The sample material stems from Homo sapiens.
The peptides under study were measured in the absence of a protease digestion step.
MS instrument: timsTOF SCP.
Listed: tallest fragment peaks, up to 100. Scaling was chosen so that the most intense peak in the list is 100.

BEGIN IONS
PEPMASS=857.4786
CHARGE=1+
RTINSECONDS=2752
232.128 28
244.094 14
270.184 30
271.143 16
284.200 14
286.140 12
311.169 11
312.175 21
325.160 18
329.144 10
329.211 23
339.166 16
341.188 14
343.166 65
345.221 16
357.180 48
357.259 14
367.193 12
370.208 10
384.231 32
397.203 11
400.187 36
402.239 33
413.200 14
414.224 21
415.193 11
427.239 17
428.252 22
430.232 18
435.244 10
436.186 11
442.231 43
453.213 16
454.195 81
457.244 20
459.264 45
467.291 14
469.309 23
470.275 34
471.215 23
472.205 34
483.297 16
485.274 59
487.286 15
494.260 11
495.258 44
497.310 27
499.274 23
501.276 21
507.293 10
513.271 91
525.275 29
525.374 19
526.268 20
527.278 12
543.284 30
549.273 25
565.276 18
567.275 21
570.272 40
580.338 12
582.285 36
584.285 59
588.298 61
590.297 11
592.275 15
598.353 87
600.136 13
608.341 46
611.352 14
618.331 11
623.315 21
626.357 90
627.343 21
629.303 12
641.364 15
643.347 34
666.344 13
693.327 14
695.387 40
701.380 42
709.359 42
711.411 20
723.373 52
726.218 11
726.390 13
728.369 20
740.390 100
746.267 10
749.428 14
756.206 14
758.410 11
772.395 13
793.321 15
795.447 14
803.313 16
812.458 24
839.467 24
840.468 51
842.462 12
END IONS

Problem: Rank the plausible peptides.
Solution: GVIEGGLNV, firm, 99%

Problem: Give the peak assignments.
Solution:
mz,ion
232.13,y2
345.22,y3
402.24,y4
459.26,y5
588.30,y6
701.38,y7
270.18,b3
513.27,b6
626.36,b7
740.39,b8
384.23,y4-18
442.23,y5-17
570.27,y6-18
495.26,b6-18
608.34,b7-18
723.37,b8-17
485.27,a6
598.35,a7
839.47,precursor-18
840.47,precursor-17
244.09,int EGG
357.18,int IEGG